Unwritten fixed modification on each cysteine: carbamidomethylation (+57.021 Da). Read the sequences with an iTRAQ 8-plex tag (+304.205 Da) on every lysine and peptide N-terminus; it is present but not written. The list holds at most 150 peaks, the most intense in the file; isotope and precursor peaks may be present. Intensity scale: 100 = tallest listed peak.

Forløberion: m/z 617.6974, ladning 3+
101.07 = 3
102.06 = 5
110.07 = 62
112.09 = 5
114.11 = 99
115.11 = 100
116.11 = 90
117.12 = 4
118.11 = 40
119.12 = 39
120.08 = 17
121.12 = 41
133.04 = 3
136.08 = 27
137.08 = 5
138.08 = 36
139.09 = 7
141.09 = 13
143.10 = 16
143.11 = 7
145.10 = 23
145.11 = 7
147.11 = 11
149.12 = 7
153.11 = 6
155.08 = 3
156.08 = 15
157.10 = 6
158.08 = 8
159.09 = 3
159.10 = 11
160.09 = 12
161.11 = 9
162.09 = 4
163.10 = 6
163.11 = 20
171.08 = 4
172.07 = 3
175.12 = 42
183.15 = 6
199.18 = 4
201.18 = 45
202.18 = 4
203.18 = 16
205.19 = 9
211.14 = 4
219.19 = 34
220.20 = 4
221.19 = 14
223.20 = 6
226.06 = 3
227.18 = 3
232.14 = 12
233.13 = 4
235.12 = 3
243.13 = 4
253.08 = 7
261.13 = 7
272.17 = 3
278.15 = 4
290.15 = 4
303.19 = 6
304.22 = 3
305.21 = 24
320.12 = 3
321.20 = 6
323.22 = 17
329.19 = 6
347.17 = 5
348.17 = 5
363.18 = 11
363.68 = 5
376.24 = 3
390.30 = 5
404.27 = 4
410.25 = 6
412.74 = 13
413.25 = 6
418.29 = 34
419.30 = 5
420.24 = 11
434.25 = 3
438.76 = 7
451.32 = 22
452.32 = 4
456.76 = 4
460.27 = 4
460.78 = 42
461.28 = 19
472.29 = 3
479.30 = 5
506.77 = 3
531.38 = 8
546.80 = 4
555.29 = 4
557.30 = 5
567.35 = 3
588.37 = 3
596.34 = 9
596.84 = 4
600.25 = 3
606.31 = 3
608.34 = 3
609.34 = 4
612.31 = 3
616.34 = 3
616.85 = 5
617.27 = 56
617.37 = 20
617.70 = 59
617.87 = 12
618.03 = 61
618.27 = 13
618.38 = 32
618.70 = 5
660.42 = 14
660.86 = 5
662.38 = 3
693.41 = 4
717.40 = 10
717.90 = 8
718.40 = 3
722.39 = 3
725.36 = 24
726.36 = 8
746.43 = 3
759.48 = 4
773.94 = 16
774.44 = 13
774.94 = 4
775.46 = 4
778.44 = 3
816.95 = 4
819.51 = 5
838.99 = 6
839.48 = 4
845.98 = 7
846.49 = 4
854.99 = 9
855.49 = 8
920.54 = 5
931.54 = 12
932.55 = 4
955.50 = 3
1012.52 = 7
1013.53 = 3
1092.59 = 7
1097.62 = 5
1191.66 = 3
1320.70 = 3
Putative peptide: LIEVGDTPKDR
Confidence in the match: low, 50%
Runners-up: IIEVGDTPKDR (low, 50%)
Annotated peaks for the leading candidate: 102.06 (imm E), 112.09 (imm R-NH3), 114.11 (tag reporter), 115.11 (tag reporter), 116.11 (tag reporter), 117.12 (tag reporter), 118.11 (tag reporter), 119.12 (tag reporter), 121.12 (tag reporter), 175.12 (y1), 290.15 (y2), 305.21 (tag ion), 390.30 (a1), 410.25 (y4(2+)), 418.29 (b1), 419.30 (b1+i), 460.78 (y5(2+)), 461.28 (y5(2+)+i), 531.38 (b2), 546.80 (y7(2+)), 596.34 (y8(2+)), 596.84 (y8(2+)+i), 617.70 (precursor(3+)), 618.03 (precursor(3+)+i), 660.42 (b3), 660.86 (y9(2+)), 717.40 (y10(2+)), 717.90 (y10(2+)+i), 718.40 (y10(2+)+2i), 746.43 (int. DTPK), 759.48 (b4), 819.51 (y4), 838.99 (b10(2+)), 920.54 (y5), 931.54 (b6), 932.55 (b6+i), 1092.59 (y7), 1191.66 (y8), 1320.70 (y9)

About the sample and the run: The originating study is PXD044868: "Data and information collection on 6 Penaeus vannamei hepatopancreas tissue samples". The origin of the sample is Penaeus vannamei. Recorded for this sample: material: hepatopancreas; treatment: white spot syndrome virus infection; time: 12 h post infection. Cleavage enzyme: trypsin. The instrument in this experiment was Q Exactive HF.